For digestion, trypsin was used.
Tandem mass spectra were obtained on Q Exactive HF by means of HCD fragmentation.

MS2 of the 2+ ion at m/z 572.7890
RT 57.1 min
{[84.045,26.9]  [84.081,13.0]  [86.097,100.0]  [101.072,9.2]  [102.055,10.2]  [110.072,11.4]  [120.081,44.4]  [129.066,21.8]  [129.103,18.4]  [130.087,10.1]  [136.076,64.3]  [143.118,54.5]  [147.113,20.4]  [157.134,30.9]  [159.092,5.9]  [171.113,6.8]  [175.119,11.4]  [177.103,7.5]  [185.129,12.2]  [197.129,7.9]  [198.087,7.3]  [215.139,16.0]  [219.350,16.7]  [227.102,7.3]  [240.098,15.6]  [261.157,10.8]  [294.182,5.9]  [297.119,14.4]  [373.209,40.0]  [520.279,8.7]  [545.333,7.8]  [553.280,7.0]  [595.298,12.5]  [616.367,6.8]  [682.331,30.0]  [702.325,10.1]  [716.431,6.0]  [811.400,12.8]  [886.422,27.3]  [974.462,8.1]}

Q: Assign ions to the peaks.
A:
Imm-E-H2O 84.045
Imm-K-NH3 84.081
Imm-L/I 86.097
Imm-E 102.055
Imm-F 120.081
y1-H2O 129.103
y1-NH3 130.087
Imm-Y 136.076
a2 143.118
y1 147.113
b2 171.113
internal PE 227.102
y3 373.209
y4 520.279
y7 811.400
y8 974.462

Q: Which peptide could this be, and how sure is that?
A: GIYGSFFPEK
Confidence in the match: 0.99
Close rivals: none close

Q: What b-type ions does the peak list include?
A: b2.